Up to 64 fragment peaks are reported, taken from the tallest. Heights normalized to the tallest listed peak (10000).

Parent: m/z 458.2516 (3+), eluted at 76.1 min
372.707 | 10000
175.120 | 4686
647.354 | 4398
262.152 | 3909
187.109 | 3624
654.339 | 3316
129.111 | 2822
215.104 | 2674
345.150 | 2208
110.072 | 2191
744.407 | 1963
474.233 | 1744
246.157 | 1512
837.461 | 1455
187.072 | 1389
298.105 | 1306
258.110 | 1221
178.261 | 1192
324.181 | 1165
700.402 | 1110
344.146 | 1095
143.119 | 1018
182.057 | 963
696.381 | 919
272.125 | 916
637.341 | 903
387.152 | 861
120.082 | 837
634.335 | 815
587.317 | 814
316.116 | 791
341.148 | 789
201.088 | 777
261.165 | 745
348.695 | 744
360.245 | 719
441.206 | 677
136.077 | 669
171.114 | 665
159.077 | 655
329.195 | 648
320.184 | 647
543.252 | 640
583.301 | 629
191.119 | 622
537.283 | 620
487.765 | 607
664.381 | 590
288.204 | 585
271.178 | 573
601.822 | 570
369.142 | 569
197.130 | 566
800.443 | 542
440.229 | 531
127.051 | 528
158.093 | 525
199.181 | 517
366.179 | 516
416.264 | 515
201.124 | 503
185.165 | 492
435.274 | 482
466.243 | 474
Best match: VADIHHLLPDSR
Match probability: 99%
Also possible: none close
Elemental formula: C60H97N19O18
Calculated monoisotopic mass: 1371.7259 Da
Precursor error: +5.1 ppm
Explained intensity: 25%
Precursor neutral mass: 1371.733 Da
What each peak is: 110.072 [imm H], 143.119 [a2], 158.093 [y1-NH3], 171.114 [b2], 175.120 [y1], 262.152 [y2], 366.179 [internal DIH], 474.233 [y4], 487.765 [y8++], 587.317 [y5], 601.822 [y10++], 637.341 [y11++], 700.402 [y6], 837.461 [y7]

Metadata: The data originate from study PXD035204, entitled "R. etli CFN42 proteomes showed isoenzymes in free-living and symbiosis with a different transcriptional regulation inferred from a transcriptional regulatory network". The sample was taken from Rhizobium etli CFN 42. Recorded for this sample: strain: CFN42; material: bacteroids from root nodules; setting: symbiosis with Phaseolus vulgaris; time: 18 days post-inoculation. Protease for the digest: trypsin. Instrument and fragmentation method: LTQ, HCD.